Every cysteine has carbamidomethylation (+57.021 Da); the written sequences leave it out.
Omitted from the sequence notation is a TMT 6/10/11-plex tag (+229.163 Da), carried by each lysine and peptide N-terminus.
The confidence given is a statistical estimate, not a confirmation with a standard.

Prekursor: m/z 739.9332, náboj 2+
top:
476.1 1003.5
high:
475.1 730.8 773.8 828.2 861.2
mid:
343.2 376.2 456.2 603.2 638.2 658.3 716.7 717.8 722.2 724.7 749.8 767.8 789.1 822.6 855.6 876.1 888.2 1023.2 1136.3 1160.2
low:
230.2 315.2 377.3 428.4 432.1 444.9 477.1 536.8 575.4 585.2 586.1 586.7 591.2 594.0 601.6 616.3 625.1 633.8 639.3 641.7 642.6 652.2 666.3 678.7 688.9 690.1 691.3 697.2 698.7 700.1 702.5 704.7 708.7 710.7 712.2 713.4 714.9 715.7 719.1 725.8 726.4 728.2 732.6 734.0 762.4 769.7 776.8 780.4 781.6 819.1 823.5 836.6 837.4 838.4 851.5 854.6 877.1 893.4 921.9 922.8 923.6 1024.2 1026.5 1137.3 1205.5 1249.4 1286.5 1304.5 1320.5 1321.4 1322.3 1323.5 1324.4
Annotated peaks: 476.1 [y4]; 591.2 [y5 +D]; 876.1 [y7 +WV]; 1023.2 [y8 +F]; 1136.3 [y9 +L]; 343.2 [b1 +L]; 456.2 [b2 +L]; 603.2 [b3 +F]; 789.1 [b4 +W]; 888.2 [b5 +V]; 1003.5 [b6 +D]; 1205.5 [b8 +TT]; 1304.5 [b9 +V]; 585.2 [b3-H2O]; 315.2 [a1]; 575.4 [a3]; 730.8 [p-H2O++]; 477.1 [y4 isotope]; 877.1 [y7 isotope]; 1024.2 [y8 isotope]; 1137.3 [y9 isotope]
Likeliest peptide: LLFWVDTTVR
Confidence: 99%
Mods: only the fixed ones | Formula: C68[13C]4H112N15[15N]O17 | Calculated mass: 1477.8496 Da | Explained intensity: 38% | Bonds covered: 8 of 9 | Source protein: Calmodulin-regulated spectrin-associated protein 3 (Camsap3, Q80VC9) | Protein positions: 169-178 | Organism: Mus musculus | Precursor neutral mass: 1477.852 Da

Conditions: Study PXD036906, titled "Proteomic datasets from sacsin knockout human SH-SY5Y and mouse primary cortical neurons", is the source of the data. Origin (species): Mus musculus. Proteins were subjected to digestion with trypsin. Fragmented by CID. Fragments were measured at unit resolution, so match them within 0.5 m/z.